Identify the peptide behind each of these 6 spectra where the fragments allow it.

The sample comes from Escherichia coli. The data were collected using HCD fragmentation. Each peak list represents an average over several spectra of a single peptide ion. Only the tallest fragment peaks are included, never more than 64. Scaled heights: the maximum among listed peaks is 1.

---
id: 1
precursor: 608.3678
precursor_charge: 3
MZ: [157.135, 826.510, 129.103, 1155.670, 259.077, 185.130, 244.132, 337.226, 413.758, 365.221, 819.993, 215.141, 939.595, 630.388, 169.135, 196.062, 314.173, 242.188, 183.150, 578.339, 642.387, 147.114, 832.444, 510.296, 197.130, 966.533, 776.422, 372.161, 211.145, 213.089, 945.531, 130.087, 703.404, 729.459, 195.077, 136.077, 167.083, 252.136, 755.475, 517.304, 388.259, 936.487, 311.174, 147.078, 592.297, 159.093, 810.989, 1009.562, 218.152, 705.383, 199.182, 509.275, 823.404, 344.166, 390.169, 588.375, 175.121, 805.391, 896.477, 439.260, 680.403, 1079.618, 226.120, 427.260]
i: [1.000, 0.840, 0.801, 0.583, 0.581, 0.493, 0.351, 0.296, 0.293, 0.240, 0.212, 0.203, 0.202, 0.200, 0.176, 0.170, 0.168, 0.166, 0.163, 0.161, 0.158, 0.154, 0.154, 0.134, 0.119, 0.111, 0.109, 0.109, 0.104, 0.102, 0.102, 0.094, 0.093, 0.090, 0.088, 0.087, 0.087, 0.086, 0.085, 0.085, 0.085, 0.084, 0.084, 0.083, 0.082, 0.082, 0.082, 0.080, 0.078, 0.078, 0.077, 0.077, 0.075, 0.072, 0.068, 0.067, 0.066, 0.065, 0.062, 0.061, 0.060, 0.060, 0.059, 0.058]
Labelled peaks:
  147.114 y1
  588.375 y5
  703.404 y6
  832.444 y7
  945.531 y8
  1155.670 y10
  578.339 y10^2+
  642.387 y11^2+
  755.475 y13^2+
  819.993 y14^2+
  185.130 b2
  314.173 b3
  427.260 b4
  129.103 y1-18
  130.087 y1-17
  242.188 y2-18
  810.989 y14-18^2+
  157.135 a2
Top hit: ALELLKPLLEDEKALK
Confidence: firm
Mods: none
Formula: C84H147N19O25
Intensity explained: 41%
Bonds covered: 10 of 15
Source protein: DNA polymerase I (polA, P00582)
Residues: 401-416
Residues the ladder does not order: A1-L2, P7-L8, E12-L15

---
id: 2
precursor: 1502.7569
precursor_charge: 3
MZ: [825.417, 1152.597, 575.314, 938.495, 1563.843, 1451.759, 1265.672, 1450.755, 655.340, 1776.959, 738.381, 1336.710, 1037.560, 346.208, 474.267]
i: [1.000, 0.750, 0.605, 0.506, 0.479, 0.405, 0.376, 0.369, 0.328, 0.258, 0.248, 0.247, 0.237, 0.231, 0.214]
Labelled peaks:
  346.208 y3
  474.267 y4
  575.314 y5
  738.381 y6
  825.417 y7
  938.495 y8
  1037.560 y9
  1152.597 y10
  1265.672 y11
  1336.710 y12
  1450.755 y13
  1563.843 y14
  655.340 b7
  1451.759 y13 iso1
Top hit: AAGIQDVTYQTDQQTLILN[+0.9840]TATAYFN[+0.9840]VLNAIDVLSYTQAQK
Confidence: fair

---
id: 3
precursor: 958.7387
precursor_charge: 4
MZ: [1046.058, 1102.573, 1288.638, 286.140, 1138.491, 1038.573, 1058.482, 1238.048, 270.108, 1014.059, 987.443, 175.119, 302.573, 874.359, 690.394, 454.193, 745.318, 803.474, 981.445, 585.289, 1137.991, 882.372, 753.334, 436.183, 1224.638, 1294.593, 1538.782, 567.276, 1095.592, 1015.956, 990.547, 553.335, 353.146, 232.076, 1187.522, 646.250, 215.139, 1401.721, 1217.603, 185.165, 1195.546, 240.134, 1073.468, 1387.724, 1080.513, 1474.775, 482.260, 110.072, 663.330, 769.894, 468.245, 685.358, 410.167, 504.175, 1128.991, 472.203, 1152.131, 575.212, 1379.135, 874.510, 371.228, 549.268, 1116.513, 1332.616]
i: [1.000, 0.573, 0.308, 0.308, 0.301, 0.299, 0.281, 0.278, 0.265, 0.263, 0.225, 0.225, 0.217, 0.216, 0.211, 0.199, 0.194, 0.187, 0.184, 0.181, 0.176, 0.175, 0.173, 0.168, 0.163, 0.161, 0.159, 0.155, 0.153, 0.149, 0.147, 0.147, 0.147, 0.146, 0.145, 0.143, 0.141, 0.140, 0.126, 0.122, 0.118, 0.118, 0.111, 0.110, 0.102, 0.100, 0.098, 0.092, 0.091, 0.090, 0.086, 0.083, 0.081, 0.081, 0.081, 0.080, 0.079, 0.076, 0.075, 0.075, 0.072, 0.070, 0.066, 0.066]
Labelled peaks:
  175.119 y1
  663.330 y5
  1102.573 y10
  1217.603 y11
  1288.638 y12
  1401.721 y13
  1538.782 y14
  769.894 y14^2+
  1046.058 y20^2+
  1095.592 y21^2+
  1152.131 y22^2+
  1387.724 y27^2+
  232.076 b2
  575.212 b5
  646.250 b6
  745.318 b7
  874.359 b8
  987.443 b9
  1058.482 b10
  1038.573 y10-64
  1224.638 y12-64
  1474.775 y14-64
  1014.059 y20-64^2+
  215.139 int. TL
  270.108 int. PGD
  286.140 int. DAV
  472.203 int. PGDTT
  504.175 int. C[+57.0215]LDD
  553.335 int. PTGLAI
  585.289 int. PGDTTL
  110.072 H immonium
Top hit: AC[+57.0215]LDDAVELAPGDTTLVPTGLAIHIADPSLAAMM[+15.9949]LPR
Confidence: tentative
Could also be: AC[+57.0215]LDDAVELAPGDTTLVPTGLAIHIADPSLAAM[+15.9949]MLPR, tentative

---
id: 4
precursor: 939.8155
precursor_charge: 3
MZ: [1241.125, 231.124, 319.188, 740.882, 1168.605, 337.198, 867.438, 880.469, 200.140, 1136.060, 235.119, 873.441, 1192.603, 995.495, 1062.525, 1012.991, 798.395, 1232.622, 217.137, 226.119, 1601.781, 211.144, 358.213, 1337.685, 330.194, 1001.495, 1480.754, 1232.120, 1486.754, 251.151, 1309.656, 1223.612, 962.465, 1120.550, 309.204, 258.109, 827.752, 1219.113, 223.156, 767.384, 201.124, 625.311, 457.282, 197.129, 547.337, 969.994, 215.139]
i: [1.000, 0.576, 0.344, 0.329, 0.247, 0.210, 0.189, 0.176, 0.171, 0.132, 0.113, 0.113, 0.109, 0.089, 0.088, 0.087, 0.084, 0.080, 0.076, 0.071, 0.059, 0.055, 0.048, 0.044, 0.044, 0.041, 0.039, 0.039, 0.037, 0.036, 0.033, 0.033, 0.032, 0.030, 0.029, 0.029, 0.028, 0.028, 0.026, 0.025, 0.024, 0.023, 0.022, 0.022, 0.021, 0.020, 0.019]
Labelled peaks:
  625.311 y4
  767.384 y6
  880.469 y7
  995.495 y8
  1223.612 y10
  1480.754 y12
  740.882 y12^2+
  798.395 y13^2+
  962.465 y16^2+
  1012.991 y17^2+
  1062.525 y18^2+
  1136.060 y19^2+
  1192.603 y20^2+
  1241.125 y21^2+
  827.752 y21^3+
  1309.656 y22^2+
  873.441 y22^3+
  200.140 b2
  337.198 b3
  547.337 b5
  1337.685 b12
  1232.622 y21-17^2+
  319.188 b3-18
  1232.120 b22-17^2+
  309.204 a3
  201.124 int. VT
  211.144 int. PL
  235.119 int. HP
  358.213 int. PLF
  457.282 int. PLFV
Top hit: AKHPLFVTNVDDTRLDDIAAWTYR
Confidence: firm
Mods: none
Formula: C127H193N35O38
Intensity explained: 70%
Bonds covered: 14 of 23
Source protein: NADH-quinone oxidoreductase subunit G (nuoG, P33602)
Residues: 425-448
Residues the ladder does not order: A1-K2, N9-D11, T13-R14, L15-D16, W21-R24

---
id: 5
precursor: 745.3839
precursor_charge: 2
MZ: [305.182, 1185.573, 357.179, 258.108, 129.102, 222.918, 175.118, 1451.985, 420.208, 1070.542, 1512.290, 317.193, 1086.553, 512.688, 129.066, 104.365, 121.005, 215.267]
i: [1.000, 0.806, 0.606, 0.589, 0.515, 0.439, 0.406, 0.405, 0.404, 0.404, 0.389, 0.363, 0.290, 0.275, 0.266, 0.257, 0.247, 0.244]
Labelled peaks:
  305.182 y3
  420.208 y4
  129.066 b2
  258.108 b3
  357.179 b4
  1070.542 b10
  1185.573 b11
  129.102 y1-18
Top hit: AGEVLSNRKDDSAK
Confidence: good
Mods: none
Formula: C60H104N20O24
Intensity explained: 58%
Bonds covered: 5 of 13
Source protein: NADH-quinone oxidoreductase subunit J (nuoJ, P0AFE0)
Residues: 164-177
Residues the ladder does not order: A1-G2, L5-D10, S12-K14

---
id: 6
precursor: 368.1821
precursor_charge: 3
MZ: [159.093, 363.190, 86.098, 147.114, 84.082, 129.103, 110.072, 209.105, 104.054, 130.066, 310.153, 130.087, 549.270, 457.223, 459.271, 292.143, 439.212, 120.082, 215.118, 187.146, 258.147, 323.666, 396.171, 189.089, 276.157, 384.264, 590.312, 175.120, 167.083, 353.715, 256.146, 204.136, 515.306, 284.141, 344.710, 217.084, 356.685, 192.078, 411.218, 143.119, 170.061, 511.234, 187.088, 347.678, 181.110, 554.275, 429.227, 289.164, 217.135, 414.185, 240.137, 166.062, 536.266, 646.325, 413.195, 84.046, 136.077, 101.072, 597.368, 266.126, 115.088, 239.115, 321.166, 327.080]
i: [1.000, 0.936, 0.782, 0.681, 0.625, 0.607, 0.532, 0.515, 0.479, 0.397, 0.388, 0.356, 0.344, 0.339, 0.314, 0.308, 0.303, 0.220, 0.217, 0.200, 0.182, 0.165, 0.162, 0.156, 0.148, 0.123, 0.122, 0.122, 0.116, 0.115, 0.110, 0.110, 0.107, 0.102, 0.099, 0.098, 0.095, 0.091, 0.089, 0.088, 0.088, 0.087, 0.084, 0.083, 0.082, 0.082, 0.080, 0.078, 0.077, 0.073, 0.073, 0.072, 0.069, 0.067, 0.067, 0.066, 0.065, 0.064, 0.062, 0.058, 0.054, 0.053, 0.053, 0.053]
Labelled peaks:
  147.114 y1
  276.157 y2
  363.190 y3
  549.270 y4
  646.325 y5
  323.666 y5^2+
  209.105 b2
  310.153 b3
  457.223 b4
  554.275 b5
  129.103 y1-18
  130.087 y1-17
  258.147 y2-18
  292.143 b3-18
  439.212 b4-18
  536.266 b5-18
  181.110 a2
  429.227 a4
  189.089 int. SE-28
  217.084 int. SE
  239.115 int. HT
  256.146 int. PW-28
  284.141 int. PW
  84.046 E-18 immonium
  84.082 K-17 immonium
  110.072 H immonium
  120.082 F immonium
  159.093 W immonium
Top hit: AHTFPWSEK
Confidence: firm
Mods: none
Formula: C52H71N13O14
Intensity explained: 63%
Bonds covered: 7 of 8
Residues the ladder does not order: A1-H2